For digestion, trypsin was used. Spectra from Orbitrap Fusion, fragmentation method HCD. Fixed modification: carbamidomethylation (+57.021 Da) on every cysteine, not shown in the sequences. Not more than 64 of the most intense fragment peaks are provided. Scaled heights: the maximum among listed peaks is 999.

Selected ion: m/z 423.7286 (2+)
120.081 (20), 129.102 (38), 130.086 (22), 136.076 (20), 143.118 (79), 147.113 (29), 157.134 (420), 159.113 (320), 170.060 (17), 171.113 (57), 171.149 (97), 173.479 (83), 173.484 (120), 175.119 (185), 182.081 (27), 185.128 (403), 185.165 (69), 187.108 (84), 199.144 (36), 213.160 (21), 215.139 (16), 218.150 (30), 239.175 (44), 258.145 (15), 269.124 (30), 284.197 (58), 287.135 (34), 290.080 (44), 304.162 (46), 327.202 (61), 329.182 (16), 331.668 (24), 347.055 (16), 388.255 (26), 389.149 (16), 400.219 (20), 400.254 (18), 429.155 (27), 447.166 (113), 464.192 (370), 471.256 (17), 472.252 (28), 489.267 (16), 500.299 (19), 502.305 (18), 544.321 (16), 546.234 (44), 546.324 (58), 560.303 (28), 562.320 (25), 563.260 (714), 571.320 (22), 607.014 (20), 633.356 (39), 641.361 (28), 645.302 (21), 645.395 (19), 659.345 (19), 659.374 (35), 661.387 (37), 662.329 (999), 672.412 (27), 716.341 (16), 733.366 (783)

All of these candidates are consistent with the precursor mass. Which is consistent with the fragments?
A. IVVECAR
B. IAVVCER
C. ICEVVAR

The answer is B.

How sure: 0.99
Matched peaks:
mz,ion
143.118,AV-CO internal
157.134,a2
171.113,AV internal
171.149,VV-CO internal
175.119,y1
185.128,b2
199.144,VV internal
284.197,b3
287.135,y2-NH3
290.080,CE internal
304.162,y2
331.668,y5++
389.149,VCE internal
447.166,y3-NH3
464.192,y3
546.234,y4-NH3
563.260,y4
645.302,y5-NH3
662.329,y5
716.341,y6-NH3
733.366,y6